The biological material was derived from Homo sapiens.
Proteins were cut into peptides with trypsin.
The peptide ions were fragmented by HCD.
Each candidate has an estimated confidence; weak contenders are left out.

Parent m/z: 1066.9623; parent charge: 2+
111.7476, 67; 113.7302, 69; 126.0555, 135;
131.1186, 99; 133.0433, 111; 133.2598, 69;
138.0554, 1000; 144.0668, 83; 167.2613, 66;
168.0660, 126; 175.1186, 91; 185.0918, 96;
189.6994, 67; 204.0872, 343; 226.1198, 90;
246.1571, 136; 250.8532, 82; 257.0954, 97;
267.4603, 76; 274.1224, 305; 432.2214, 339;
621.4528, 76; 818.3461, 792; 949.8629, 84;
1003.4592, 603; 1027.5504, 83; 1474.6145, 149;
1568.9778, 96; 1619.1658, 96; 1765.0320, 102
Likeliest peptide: LC[Carbamidomethyl]NSPSPQMN[Deamidated]GKPC[Carbamidomethyl]EGEAR, fairly confident, 85%; or anything else, doubtful, 15%
PTMs: carbamidomethylation on C2, deamidation on N10 and carbamidomethylation on C14
Share of listed intensity explained: 48%
Cleavages seen: 7 of 18
Protein match: Thrombospondin-1 (THBS1, P07996)
Residues: 461-479
Organism: Homo sapiens
Measured neutral mass: 2131.910 Da
Residues whose order the peaks leave open: L1-C2, N3-S6, P7-N10, G11-K12, P13-E15, G16-E17
Peak identities:
111.7476, 67 "unassigned"; 113.7302, 69 "unassigned"; 126.0555, 135 "unassigned";
131.1186, 99 "unassigned"; 133.0433, 111 "imm. C(cam)"; 133.2598, 69 "unassigned";
138.0554, 1000 "unassigned"; 144.0668, 83 "unassigned"; 167.2613, 66 "unassigned";
168.0660, 126 "unassigned"; 175.1186, 91 "y1"; 185.0918, 96 "int. SP";
189.6994, 67 "unassigned"; 204.0872, 343 "unassigned"; 226.1198, 90 "int. PQ";
246.1571, 136 "y2"; 250.8532, 82 "unassigned"; 257.0954, 97 "unassigned";
267.4603, 76 "unassigned"; 274.1224, 305 "b2"; 432.2214, 339 "y4";
621.4528, 76 "unassigned"; 818.3461, 792 "y7"; 949.8629, 84 "unassigned";
1003.4592, 603 "y9"; 1027.5504, 83 "unassigned"; 1474.6145, 149 "y13";
1568.9778, 96 "unassigned"; 1619.1658, 96 "unassigned"; 1765.0320, 102 "unassigned"